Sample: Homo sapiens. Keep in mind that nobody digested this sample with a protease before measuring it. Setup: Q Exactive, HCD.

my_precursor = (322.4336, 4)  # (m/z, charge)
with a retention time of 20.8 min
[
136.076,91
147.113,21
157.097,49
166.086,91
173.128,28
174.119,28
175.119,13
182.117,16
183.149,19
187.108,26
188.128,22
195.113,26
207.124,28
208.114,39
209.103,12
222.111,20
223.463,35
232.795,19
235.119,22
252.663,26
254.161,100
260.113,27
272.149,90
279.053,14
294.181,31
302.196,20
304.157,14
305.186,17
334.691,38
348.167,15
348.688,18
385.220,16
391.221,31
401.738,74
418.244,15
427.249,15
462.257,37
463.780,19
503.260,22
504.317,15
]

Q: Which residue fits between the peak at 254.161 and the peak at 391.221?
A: The difference is 137.060, which corresponds to histidine (H), residue mass 137.059.

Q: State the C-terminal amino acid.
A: Phenylalanine, F.

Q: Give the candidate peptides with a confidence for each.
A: RPHAPHSPIKF
Assignment confidence: near certain

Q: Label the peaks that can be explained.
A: 166.086 [y1] | 294.181 [y2] | 504.317 [y4] | 252.663 [y4²⁺] | 254.161 [b2] | 391.221 [b3] | 462.257 [b4] | 187.108 [b5³⁺] | 348.688 [b6²⁺] | 232.795 [b6³⁺]

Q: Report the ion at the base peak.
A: That's b2 at m/z 254.161, in other words the first 2 residues (RP), charge 1+.